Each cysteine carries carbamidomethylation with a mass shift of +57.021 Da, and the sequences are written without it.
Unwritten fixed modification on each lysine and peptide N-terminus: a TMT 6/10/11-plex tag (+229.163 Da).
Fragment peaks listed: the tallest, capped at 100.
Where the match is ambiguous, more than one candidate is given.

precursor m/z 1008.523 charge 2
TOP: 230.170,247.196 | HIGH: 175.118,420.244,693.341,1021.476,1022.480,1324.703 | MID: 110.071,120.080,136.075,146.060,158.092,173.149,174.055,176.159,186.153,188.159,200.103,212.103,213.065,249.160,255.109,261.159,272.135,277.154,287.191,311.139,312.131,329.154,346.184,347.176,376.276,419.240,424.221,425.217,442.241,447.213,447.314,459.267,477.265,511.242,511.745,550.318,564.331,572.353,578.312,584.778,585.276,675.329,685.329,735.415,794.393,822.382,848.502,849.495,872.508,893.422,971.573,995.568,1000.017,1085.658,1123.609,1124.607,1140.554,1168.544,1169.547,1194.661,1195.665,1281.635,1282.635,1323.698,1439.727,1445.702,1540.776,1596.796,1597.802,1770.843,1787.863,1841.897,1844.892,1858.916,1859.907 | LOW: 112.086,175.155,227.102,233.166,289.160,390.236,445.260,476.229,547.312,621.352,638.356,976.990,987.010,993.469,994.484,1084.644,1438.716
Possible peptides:
- W(+3.99)GTDEAQFIYILGNR | 0.90
Molecular formula: C89[13C]4H139N22[15N]O27 | Theoretical neutral mass: 2015.0315 Da | Share of listed intensity explained: 53% | Precursor neutral mass: 2015.031 Da | Order not shown by the fragments: none
Ion assignments: intact tag (230.17), b4 (693.34), y1 (175.12), b1 (420.24), b7 iso1 (1022.48), b7 (1021.48), b5 (822.38), b8 iso1 (1169.55), b8 (1168.54), precursor-17^2+ (1000.02), y11 (1323.70), y4 (459.27), F immonium (120.08), b6 (893.42), b9 iso1 (1282.64), y6 (735.42), y3-17 (329.15), y3 (346.18), y4-17 (442.24), Y immonium (136.08), y2-17 (272.14), b2 (477.27), b9 (1281.64), y10 (1194.66), y5 (572.35), y1-17 (158.09), b3 (578.31), y14 (1596.80), int FIY (424.22), y8 (995.57), y9 iso1 (1124.61), a8 (1140.55), y7 (848.50), a3 (550.32), b4-18 (675.33), y9 (1123.61), y2 (289.16), y12 (1438.72), int IYI (390.24), R-17 immonium (112.09)

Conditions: Organisms in this study: Homo sapiens and Mus musculus. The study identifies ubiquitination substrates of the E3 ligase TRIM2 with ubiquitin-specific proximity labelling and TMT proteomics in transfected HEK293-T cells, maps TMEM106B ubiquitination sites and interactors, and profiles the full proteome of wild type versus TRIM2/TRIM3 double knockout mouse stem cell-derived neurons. Peptides were produced with trypsin as the protease. Fragmentation = HCD.